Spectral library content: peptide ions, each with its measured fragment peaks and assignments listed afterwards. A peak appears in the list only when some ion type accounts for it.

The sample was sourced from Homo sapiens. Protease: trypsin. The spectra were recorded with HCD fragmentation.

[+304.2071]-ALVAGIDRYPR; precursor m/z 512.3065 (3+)
112.087,203 (R-NH3 immonium);175.119,458 (y1);255.145,179 (y2-NH3);272.172,317 (y2)
296.171,818 (y4^2+);305.216,207 (cleaved tag);376.253,517 (b1);435.235,365 (y3)
438.738,99 (y7^2+);489.337,971 (b2);550.841,151 (b8^2+);574.308,385 (y4-NH3)
580.331,150 (y10^2+);588.405,473 (b3);591.335,494 (y4);659.440,95 (b4)
689.333,362 (y5-NH3);716.462,227 (b5);802.418,105 (y6-NH3);859.440,656 (y7-NH3)
876.466,111 (y7);929.490,121 (y8-H2O);930.477,1000 (y8-NH3);947.503,190 (y8)
1029.547,473 (y9-NH3);1046.570,132 (y9);1142.632,307 (y10-NH3)
Probability correct: 0.99

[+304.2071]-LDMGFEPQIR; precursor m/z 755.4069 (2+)
120.081,421 (F immonium);158.092,83 (y1-NH3);175.119,470 (y1);271.176,84 (y2-NH3)
288.203,72 (y2);305.215,237 (cleaved tag);339.203,93 (internal PQI);390.304,133 (a1)
418.299,300 (b1);496.287,292 (y4-NH3);513.314,1000 (y4);533.326,237 (b2)
664.368,64 (b3);721.391,167 (b4);840.463,89 (a5);846.445,116 (y7)
868.458,192 (b5);969.506,72 (a6);977.486,931 (y8);997.498,310 (b6)
1092.509,194 (y9);1205.594,67 (b8-NH3)
Probability correct: 0.99